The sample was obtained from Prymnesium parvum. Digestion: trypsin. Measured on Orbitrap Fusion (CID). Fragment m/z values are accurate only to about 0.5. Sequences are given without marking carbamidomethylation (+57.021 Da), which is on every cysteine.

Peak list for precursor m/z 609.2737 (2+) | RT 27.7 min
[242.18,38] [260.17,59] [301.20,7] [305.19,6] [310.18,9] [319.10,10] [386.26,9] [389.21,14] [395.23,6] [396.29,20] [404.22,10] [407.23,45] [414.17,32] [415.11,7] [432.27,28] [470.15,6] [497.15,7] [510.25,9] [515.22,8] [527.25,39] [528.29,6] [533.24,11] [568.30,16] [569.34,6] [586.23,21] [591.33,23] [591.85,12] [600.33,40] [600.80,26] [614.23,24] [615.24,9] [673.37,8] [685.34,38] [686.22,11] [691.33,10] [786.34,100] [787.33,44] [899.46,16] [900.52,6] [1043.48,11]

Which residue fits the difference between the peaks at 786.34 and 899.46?
The gap is 113.12, which matches leucine or isoleucine (L/I), residue mass 113.08.

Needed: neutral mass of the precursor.
1216.533 Da, i.e. (m/z − 1.00728) × 2.

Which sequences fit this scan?
SSGSITASGCYK
Confidence in the match: 0.99

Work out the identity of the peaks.
310.18 (y2) | 470.15 (y3) | 527.25 (y4) | 614.23 (y5) | 685.34 (y6) | 786.34 (y7) | 899.46 (y8) | 1043.48 (y10) | 319.10 (b4) | 432.27 (b5) | 533.24 (b6) | 691.33 (b8) | 510.25 (y4-NH3) | 301.20 (b4-H2O) | 414.17 (b5-H2O) | 515.22 (b6-H2O) | 586.23 (b7-H2O) | 673.37 (b8-H2O) | 404.22 (a5) | 600.33 (parent-H2O^2) | 415.11 (b5-H2O isotope) | 528.29 (y4 isotope) | 615.24 (y5 isotope) | 686.22 (y6 isotope) | 787.33 (y7 isotope) | 900.52 (y8 isotope)

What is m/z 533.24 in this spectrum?
The ion observed at m/z 533.24 is b6. It represents the first 6 residues (SSGSIT), charge 1+.

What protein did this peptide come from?
EF-hand domain-containing protein (AB1Y20_002541, A0AB34JC44), residues 4 to 15.

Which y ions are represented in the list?
y2, y3, y4, y5, y6, y7, y8 and y10.